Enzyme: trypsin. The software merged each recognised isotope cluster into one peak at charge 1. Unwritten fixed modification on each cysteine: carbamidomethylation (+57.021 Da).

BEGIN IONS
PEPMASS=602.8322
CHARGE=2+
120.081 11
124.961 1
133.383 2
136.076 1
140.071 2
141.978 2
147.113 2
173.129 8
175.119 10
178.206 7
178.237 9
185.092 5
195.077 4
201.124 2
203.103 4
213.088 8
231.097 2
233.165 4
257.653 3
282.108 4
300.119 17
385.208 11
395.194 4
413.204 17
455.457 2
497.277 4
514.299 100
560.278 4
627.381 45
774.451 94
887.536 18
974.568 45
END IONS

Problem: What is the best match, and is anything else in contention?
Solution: ETSLFIPIER
Est. probability: 99%

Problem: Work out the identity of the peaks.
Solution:
y1 175.119
y4 514.299
y5 627.381
y6 774.451
y7 887.536
y8 974.568
b2 231.097
y4-NH3 497.277
b2-H2O 213.088
b3-H2O 300.119
b4-H2O 413.204
a2 203.103
int SL-CO 173.129
int SL 201.124
imm. F 120.081

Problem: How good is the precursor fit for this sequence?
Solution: Error in ppm: -0.1 (calculated m/z 602.8322).

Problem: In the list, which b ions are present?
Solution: b2.